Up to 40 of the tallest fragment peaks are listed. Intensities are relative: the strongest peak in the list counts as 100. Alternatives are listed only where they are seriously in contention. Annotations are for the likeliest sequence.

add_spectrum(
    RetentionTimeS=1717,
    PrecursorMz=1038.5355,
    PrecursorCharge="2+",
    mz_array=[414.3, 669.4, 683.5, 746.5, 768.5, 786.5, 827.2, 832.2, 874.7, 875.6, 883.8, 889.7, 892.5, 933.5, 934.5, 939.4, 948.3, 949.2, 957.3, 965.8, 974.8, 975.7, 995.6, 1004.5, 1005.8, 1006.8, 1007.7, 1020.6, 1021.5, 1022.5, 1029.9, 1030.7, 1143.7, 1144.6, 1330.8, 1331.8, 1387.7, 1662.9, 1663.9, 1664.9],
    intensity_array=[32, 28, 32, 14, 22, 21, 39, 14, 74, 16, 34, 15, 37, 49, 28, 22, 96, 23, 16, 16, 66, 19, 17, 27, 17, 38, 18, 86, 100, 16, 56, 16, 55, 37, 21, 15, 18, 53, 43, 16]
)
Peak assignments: 746.5 y6 | 1143.7 y10 | 1662.9 y14 | 832.2 y14^2 | 889.7 y15^2 +D | 974.8 y17^2 +GI | 414.3 b4 | 933.5 b8 | 1330.8 b12 | 827.2 b15^2 +GHK | 883.8 b16^2 +L | 948.3 b17^2 +E | 1387.7 y12 or b13 | 1029.9 precursor-H2O^2 | 934.5 b8+i | 1144.6 y10+i | 1331.8 b12+i | 1663.9 y14+i
Rank 1: KGIDFKEDGNILGHKLEY (99%)
Elemental formula: C94H146N24O29
Calculated mass: 2075.0688 Da
Backbone bonds with an ion: 8 of 17
Protein match: Green fluorescent protein (GFP, P42212)
Protein's organism: Aequorea victoria

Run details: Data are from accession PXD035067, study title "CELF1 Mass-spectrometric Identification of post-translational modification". The sample was prepared from Homo sapiens. GFP-trap immunoprecipitation of GFP-CELF1, SDS-PAGE gel excision (50-120 kDa), trypsin or chymotrypsin digestion; nano-LC C18 45 min gradient, Orbitrap Fusion Lumos DDA top 30, CID ion trap MS/MS; Mascot search with phospho and GlyGly modifications. Sample details: strain: MCF-10A; material: cells, GFP-CELF1 immunoprecipitate gel band; genotype: overexpression of GFP-tagged wild-type CELF1; extract: chymotrypsin digest. Enzymatic digestion was performed using chymotrypsin. Which instrument and fragmentation? Orbitrap Fusion Lumos and CID. The fragment scans are low resolution (about ±0.5 m/z).